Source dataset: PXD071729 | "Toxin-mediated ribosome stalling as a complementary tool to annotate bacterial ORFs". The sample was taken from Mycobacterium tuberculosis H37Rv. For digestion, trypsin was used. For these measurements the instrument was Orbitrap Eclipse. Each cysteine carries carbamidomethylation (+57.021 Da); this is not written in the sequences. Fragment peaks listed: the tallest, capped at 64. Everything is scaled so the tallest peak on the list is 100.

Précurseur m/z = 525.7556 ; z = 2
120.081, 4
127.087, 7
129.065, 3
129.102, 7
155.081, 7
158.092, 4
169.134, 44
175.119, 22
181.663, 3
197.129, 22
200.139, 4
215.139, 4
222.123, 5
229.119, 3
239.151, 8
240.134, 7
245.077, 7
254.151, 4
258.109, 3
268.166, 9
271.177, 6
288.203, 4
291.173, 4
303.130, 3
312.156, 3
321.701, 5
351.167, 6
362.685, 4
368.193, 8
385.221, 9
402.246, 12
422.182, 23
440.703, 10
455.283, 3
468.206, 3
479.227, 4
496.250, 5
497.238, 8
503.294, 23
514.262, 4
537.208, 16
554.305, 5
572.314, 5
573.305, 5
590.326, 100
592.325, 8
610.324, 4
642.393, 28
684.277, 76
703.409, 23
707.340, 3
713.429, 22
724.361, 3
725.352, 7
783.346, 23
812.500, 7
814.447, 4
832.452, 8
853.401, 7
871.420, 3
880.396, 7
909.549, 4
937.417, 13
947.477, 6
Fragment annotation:
  684.277 y5
  422.182 y3
  783.346 y6
  175.119 y1
  537.208 y4
  937.417 y8
  440.703 y7²⁺
  268.166 b3
  880.396 y7
  120.081 immonium F
  254.151 internal-GPV
  158.092 y1-NH3
Assignment: LGPVFDSCR
How sure: very strong, 99%
Mods: only the fixed ones
Molecular formula: C45H71N13O14S
Theoretical neutral mass: 1049.4964 Da
Explained intensity: 30%
Backbone bonds with an ion: 7 of 8
Source protein: Tryptophan synthase alpha chain (trpA, P9WFY1)
Location: 12-20
Stretches of unproven order: S7-C8
Likely interfering peptide: QKQELDEISTNIR [z=3] - y2 288.203, b3 385.221, y3 402.246, y4 503.294, b4 514.262, y5 590.326, y6 703.409, y7 832.452, b7 871.420, y8 947.477